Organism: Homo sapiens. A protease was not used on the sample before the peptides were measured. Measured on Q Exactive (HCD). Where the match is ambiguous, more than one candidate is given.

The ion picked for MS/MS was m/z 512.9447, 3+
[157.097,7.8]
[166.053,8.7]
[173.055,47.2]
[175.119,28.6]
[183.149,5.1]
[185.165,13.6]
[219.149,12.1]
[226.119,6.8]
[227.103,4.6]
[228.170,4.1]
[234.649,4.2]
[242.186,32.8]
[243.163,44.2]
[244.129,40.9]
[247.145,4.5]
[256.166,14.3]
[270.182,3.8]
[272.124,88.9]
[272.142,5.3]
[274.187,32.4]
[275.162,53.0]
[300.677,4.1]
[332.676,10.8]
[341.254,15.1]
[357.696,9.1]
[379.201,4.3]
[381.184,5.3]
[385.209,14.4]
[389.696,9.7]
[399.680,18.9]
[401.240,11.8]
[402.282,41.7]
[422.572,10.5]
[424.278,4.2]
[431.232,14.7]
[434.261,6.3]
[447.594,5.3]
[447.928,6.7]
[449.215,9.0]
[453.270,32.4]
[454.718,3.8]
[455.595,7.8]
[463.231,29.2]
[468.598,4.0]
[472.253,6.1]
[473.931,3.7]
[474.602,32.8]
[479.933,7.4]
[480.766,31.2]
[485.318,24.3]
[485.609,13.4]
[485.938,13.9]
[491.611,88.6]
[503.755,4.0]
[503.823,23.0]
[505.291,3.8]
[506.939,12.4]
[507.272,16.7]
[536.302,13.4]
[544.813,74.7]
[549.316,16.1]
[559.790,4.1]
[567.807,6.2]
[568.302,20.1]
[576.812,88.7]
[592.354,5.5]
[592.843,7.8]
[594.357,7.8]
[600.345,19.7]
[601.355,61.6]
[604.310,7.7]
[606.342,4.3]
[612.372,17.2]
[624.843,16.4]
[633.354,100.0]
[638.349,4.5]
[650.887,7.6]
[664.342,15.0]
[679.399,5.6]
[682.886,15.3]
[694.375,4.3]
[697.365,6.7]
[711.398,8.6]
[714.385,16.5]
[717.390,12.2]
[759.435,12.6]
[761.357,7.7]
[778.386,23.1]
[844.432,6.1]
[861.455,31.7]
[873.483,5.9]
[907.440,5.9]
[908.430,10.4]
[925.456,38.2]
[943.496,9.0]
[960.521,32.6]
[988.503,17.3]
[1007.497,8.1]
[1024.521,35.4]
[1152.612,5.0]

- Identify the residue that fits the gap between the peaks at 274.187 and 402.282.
  Subtraction gives 128.095, which matches the residue mass of lysine (K) (128.095).

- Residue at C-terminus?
  Arginine (R).

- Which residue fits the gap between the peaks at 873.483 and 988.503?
  The peaks are 115.020 apart, matching aspartate (D) with residue mass 115.027.

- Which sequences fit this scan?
  DGVIKVFNDM[Oxidation]KVR - secure

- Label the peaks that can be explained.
  internal GV: 157.10
b2: 173.06
y1: 175.12
internal VF-CO: 219.15
internal KV: 228.17
internal IK: 242.19
y4-CH4SO²⁺: 243.16
a3: 244.13
internal VF: 247.15
internal GVI: 270.18
b3: 272.12
y2: 274.19
y4²⁺: 275.16
y5-CH4SO²⁺: 300.68
y5²⁺: 332.68
internal VIK: 341.25
y6-CH4SO²⁺: 357.70
y6-NH3²⁺: 381.18
b4: 385.21
y6²⁺: 389.70
y3: 402.28
y10³⁺: 422.57
y7-CH4SO²⁺: 431.23
y7-NH3²⁺: 454.72
y11³⁺: 455.60
y7²⁺: 463.23
y12³⁺: 474.60
y4-CH4SO: 485.32
prec-CH4SO³⁺: 491.61
y8-H2O²⁺: 503.76
prec-H2O³⁺: 506.94
prec-NH3³⁺: 507.27
y9-CH4SO²⁺: 544.81
y4: 549.32
y9-H2O²⁺: 567.81
y9-NH3²⁺: 568.30
y9²⁺: 576.81
b6-H2O: 594.36
y5-CH4SO: 600.35
y10-CH4SO²⁺: 601.36
b6: 612.37
y10-NH3²⁺: 624.84
y10²⁺: 633.35
y11-CH4SO²⁺: 650.89
y5: 664.34
y12-CH4SO²⁺: 679.40
y11²⁺: 682.89
y12²⁺: 711.40
y6-CH4SO: 714.39
b7: 759.44
y6-NH3: 761.36
y6: 778.39
y7-CH4SO: 861.46
b8: 873.48
y7-H2O: 907.44
y7-NH3: 908.43
y7: 925.46
y8-CH4SO: 960.52
b9: 988.50
y8-NH3: 1007.50
y8: 1024.52
y9: 1152.61